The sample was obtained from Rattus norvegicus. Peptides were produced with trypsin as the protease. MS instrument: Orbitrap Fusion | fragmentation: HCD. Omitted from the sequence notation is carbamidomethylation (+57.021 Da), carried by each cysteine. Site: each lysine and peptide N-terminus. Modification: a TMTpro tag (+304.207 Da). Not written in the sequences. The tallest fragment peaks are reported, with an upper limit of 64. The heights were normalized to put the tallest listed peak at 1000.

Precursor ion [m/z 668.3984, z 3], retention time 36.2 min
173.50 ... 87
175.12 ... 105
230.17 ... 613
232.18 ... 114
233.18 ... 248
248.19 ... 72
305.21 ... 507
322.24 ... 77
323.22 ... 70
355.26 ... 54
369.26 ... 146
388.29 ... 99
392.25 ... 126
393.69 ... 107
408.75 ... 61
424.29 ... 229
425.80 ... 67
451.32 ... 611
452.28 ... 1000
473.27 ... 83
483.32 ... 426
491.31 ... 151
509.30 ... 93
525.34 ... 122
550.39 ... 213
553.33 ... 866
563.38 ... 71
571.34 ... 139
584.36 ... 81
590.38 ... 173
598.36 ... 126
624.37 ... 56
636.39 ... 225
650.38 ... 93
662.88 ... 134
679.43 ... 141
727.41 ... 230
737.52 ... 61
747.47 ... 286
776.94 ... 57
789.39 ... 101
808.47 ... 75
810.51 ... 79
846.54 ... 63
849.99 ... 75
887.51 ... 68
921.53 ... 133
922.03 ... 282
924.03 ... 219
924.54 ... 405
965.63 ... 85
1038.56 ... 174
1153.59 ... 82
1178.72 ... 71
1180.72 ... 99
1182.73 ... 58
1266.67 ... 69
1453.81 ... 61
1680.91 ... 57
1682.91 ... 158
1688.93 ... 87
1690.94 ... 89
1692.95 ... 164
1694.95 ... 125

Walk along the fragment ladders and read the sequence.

The precursor ion at m/z 668.3984 carries charge 3+, so its neutral mass is 2002.173 Da.

From a start of water plus a proton (19.018), the y ions read from the C-terminal end:
y1 451.32: +432.30 = K(+304.21)
y2 550.39: +99.07 = V
y3 679.43: +129.04 = E
y4 808.47: +129.04 = E
y6 1038.56: +230.09 = a gap that could be E + T, or M + V
y7 1153.59: +115.03 = D
y8 1266.67: +113.08 = L/I
MH+ minus the last y ion: 736.51 = K(+304.21) with the terminal +304.21

b series, N-terminal residue first, counted from a proton (1.007):
b1 737.52: +736.51 = K(+304.21) with the terminal +304.21
b3 965.63: +228.11 = a gap that could be D + L/I, or E + V, or M + P
b(n) 1453.81: +488.18 = a gap (residues unknown)
Final b -> MH+ less water: 531.36 = a gap that could be K(+304.21) + V

These steps get as far as KLD<gap 230.09>EEVK, leaving the gaps open. L is written for L/I.

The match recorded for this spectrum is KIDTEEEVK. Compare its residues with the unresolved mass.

230.09 = TE (calculated 230.090)
Peptide mass: 2002.177 Da (calculated).

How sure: 0.99
Marked peaks: y1 +K at 451.32 | y2 +V at 550.39 | y3 +E at 679.43 | y4 +E at 808.47 | y6 +TE at 1038.56 | y7 +D at 1153.59 | y8 +I at 1266.67 | b1 +K at 737.52 | b1^2+ at 369.26 | b2^2+ +I at 425.80 | b3 +D at 965.63 | b3^2+ at 483.32 | b5^2+ +TE at 598.36 | b6^2+ +E at 662.88 | b7 +E at 1453.81 | b7^2+ at 727.41 | b8^2+ +V at 776.94 | tag ion at 305.21